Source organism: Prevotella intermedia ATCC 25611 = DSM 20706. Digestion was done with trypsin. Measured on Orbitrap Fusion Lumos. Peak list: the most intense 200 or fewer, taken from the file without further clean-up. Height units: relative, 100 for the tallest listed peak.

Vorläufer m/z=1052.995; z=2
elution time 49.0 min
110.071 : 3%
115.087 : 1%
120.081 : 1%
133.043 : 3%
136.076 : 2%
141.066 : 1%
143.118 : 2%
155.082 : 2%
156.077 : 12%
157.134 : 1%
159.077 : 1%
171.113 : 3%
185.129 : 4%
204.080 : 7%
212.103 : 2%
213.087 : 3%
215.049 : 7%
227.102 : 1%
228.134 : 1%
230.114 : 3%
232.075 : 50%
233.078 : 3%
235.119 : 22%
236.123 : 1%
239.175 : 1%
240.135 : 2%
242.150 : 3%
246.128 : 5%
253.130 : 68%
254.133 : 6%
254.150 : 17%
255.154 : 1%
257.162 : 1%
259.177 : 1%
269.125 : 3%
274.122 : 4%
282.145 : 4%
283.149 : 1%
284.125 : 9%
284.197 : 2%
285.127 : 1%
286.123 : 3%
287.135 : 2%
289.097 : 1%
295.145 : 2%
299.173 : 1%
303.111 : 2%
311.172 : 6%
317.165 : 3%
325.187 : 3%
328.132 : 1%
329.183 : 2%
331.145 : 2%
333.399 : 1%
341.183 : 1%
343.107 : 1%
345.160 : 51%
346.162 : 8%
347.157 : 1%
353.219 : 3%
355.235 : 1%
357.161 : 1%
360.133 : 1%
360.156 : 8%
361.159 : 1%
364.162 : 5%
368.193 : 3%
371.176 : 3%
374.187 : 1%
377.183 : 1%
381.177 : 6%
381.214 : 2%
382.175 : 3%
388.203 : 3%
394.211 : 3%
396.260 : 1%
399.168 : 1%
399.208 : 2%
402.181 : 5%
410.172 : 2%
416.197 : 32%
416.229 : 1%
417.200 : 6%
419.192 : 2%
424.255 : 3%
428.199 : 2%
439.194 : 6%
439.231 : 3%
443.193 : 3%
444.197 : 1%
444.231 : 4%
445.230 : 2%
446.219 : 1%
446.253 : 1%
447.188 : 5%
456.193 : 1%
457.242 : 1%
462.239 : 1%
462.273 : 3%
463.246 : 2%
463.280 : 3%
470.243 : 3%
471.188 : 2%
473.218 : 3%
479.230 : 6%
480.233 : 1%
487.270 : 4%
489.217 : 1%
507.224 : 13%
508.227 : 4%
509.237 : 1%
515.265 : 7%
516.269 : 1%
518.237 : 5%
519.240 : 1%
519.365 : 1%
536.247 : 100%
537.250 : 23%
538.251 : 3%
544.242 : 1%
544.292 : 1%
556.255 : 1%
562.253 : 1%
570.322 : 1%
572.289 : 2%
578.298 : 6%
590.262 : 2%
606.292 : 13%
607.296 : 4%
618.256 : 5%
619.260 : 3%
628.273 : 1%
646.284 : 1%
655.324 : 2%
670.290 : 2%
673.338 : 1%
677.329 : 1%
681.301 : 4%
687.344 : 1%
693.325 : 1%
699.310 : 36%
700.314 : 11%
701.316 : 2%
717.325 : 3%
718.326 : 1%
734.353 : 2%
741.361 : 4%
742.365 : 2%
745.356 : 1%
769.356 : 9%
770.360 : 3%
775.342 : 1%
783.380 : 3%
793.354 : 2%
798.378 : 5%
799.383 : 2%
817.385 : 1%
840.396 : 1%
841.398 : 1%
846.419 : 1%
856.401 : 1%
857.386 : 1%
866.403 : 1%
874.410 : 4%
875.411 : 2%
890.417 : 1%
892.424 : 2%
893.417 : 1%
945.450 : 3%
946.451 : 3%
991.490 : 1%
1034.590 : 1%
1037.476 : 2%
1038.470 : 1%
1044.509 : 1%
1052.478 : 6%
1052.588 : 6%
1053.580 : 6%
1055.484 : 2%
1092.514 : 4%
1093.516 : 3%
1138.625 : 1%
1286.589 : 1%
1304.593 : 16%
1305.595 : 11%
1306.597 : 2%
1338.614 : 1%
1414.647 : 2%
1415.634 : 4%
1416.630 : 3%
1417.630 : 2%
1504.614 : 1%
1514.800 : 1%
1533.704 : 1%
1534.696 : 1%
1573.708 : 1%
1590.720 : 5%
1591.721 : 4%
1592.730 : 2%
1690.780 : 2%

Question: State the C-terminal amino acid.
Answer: Histidine, H.

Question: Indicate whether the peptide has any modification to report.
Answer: Yes; carbamidomethylation on C2.

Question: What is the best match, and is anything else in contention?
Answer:
  AC(+57.02)IAVGTQPDFFVYPGEPH (confident, 99%)

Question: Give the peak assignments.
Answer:
  110.071 Imm-H
  120.081 Imm-F
  133.043 Imm-C(cam)
  136.076 Imm-Y
  141.066 int GT-H2O
  143.118 int AV-CO
  155.082 int PG
  156.077 y1
  157.134 int IA-CO
  159.077 int GT
  171.113 int AV
  185.129 int IA
  204.080 a2
  212.103 int TQ-H2O
  213.087 int PD
  227.102 int EP
  228.134 int AVG
  230.114 int TQ
  232.075 b2
  233.078 b2 iso1
  235.119 y2-H2O
  236.123 y2-H2O iso1
  246.128 int C(+57.02)I-CO
  253.130 y2
  254.133 y2 iso1
  269.125 int GTQ-H2O
  274.122 int C(+57.02)I
  284.125 int PGE
  284.197 int IAV
  285.127 int PGE iso1
  287.135 int GTQ
  295.145 int FF
  317.165 a3
  329.183 int AVGT
  345.160 b3
  346.162 b3 iso1
  360.156 int PDF
  361.159 int PDF iso1
  364.162 y3-H2O
  381.177 int PGEP
  382.175 y3
  388.203 a4
  394.211 int FFV
  410.172 int DFF
  416.197 b4
  417.200 b4 iso1
  439.194 y4
  444.231 int C(+57.02)IAV
  445.230 int C(+57.02)IAV iso1
  447.188 int YPGE
  487.270 a5
  507.224 int PDFF
  508.227 int PDFF iso1
  509.237 int DFFV
  515.265 b5
  516.269 b5 iso1
  518.237 y5-H2O
  519.240 y5-H2O iso1
  536.247 y5
  537.250 y5 iso1
  538.251 y5 iso2
  544.292 a6
  572.289 b6
  606.292 int PDFFV
  607.296 int PDFFV iso1
  655.324 b7-H2O
  673.338 b7
  681.301 y6-H2O
  699.310 y6
  700.314 y6 iso1
  701.316 y6 iso2
  769.356 int PDFFVY
  770.360 int PDFFVY iso1
  783.380 b8-H2O
  798.378 y7
  799.383 y7 iso1
  945.450 y8
  946.451 y8 iso1
  1092.514 y9
  1093.516 y9 iso1
  1286.589 y11-H2O
  1304.593 y11
  1305.595 y11 iso1
  1306.597 y11 iso2
  1414.647 y12-H2O
  1415.634 y12-NH3
  1416.630 y12-NH3 iso1
  1417.630 y12-NH3 iso2
  1533.704 y13
  1534.696 y13 iso1
  1573.708 y14-NH3
  1590.720 y14
  1591.721 y14 iso1
  1592.730 y14 iso2